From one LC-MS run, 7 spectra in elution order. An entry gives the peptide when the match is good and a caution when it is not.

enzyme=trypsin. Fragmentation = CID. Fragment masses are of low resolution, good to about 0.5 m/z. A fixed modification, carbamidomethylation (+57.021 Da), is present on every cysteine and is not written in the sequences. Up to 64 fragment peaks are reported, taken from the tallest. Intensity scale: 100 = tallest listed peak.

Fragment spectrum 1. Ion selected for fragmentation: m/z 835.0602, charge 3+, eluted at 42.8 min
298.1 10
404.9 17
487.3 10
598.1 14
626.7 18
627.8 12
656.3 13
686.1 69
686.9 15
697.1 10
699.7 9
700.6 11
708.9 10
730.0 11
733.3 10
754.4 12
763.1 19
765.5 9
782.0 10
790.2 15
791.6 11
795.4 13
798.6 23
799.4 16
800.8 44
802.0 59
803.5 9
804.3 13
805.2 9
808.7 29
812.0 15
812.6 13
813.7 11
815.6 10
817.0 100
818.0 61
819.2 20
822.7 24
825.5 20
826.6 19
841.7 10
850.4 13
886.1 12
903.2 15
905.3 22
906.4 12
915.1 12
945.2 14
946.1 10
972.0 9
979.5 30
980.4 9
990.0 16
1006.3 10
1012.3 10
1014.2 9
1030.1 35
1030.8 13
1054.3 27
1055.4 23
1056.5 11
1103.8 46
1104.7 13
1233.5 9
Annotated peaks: {"800.8": "y(15) 2+", "850.4": "y(16) 2+", "915.1": "y(17) 2+", "979.5": "y(18) 2+", "1030.1": "y(19) 2+", "1103.8": "y(20) 2+", "298.1": "b(3)", "804.3": "b(7)", "686.1": "b(13) 2+", "805.2": "b(7) 13C"}
Best match: TPVFTEEVPGENAEGEGMKQPEK
Confidence: 90%
Alternative assignments: -

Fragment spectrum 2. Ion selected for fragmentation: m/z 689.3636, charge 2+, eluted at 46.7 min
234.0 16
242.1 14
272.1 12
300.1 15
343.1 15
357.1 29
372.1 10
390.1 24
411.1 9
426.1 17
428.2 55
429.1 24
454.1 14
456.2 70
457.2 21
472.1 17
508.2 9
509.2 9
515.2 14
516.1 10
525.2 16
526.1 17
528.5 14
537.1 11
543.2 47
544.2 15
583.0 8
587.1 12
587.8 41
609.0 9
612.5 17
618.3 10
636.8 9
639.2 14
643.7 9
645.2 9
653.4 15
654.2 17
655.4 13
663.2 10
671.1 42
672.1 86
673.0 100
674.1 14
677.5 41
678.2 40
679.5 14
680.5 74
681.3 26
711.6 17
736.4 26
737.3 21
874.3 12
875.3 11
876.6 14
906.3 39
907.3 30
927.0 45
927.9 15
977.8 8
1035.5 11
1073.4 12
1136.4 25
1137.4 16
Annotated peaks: none
Best match: none found

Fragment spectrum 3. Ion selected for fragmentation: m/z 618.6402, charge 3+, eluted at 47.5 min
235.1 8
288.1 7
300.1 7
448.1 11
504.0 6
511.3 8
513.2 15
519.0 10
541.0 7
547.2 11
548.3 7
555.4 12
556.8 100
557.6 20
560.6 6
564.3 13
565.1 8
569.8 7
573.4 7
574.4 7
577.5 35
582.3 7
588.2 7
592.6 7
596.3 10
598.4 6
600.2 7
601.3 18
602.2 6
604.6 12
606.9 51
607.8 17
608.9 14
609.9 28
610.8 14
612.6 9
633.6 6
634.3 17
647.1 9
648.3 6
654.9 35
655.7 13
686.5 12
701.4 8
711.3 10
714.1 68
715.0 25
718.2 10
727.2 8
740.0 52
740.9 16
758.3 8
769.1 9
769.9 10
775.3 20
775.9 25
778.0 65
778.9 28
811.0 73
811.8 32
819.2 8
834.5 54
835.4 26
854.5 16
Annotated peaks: none
Best match: unidentified

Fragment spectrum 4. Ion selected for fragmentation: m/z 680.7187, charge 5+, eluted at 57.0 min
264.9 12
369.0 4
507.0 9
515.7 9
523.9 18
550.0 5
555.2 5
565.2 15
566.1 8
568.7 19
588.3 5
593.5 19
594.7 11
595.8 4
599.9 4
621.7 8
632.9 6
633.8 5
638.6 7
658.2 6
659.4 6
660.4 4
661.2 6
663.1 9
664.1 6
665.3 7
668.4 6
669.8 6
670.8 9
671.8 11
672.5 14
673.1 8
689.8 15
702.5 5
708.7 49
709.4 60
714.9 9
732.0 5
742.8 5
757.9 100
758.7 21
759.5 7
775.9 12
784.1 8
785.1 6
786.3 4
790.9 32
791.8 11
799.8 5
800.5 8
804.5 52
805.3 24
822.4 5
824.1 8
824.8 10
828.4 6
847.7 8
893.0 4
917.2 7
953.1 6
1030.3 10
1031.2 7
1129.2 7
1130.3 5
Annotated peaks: none
Best match: not identified

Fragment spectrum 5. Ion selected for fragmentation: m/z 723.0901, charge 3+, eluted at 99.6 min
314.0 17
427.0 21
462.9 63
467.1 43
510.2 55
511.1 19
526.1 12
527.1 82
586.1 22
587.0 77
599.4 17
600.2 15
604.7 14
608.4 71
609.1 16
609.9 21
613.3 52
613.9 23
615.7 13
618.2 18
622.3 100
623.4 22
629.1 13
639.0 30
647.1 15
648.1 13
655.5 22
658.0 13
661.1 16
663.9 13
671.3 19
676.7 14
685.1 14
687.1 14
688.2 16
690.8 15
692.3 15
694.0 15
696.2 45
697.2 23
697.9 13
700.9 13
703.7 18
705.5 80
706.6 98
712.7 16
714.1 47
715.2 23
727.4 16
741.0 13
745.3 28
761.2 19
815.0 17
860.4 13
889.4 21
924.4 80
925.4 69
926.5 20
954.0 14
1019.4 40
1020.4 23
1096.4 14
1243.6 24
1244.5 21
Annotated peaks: {"714.1": "y(6)", "924.4": "y(8)", "462.9": "y(8) 2+", "587.0": "y(10) 2+", "655.5": "y(11) 2+", "954.0": "y(16) 2+", "745.3": "b(6)", "1096.4": "b(9)", "1243.6": "b(10)", "622.3": "b(10) 2+", "671.3": "b(11) 2+", "613.3": "b(10)-H2O 2+", "727.4": "b(12) 2+ or b(6)-H2O", "715.2": "y(6) 13C", "1244.5": "b(10) 13C"}
Best match: FLEELLLHTFPLPPFLIK
Confidence: 90%
Alternative assignments: -

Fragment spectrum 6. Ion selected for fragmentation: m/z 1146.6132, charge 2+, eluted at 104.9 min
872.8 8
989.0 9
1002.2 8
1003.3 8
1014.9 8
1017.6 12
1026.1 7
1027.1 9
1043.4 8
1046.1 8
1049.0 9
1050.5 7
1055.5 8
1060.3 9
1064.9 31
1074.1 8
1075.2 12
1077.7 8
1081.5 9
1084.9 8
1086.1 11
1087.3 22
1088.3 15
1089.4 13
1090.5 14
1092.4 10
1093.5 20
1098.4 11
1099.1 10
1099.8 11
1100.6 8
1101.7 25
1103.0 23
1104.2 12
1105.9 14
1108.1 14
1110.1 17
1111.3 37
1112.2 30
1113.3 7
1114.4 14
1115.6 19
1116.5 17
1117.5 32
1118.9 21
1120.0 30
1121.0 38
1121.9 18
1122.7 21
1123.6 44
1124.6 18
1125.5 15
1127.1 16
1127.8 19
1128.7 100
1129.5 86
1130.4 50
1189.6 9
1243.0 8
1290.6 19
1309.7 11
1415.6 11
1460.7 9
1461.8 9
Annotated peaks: {"872.8": "y(8)", "1189.6": "y(11)", "1290.6": "y(12)", "1460.7": "y(14)", "1111.3": "y(22) 2+", "1461.8": "y(14) 13C"}
Best match: AFGDLVAASGITDAMLDSLIALK
Confidence: 55%
Alternative assignments: another sequence or form [45%]

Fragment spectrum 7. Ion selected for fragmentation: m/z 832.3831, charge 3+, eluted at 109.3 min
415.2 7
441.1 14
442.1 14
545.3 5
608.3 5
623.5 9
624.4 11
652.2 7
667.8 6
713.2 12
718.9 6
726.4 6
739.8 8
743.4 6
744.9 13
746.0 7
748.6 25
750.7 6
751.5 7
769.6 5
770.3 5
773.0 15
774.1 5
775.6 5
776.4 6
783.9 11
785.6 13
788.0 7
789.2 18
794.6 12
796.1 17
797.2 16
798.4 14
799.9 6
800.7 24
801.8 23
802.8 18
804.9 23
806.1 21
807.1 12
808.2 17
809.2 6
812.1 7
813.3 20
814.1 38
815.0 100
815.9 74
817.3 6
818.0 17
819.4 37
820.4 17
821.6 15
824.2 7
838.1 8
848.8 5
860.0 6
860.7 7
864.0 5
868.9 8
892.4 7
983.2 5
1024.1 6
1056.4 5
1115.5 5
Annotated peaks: none
Best match: no reliable match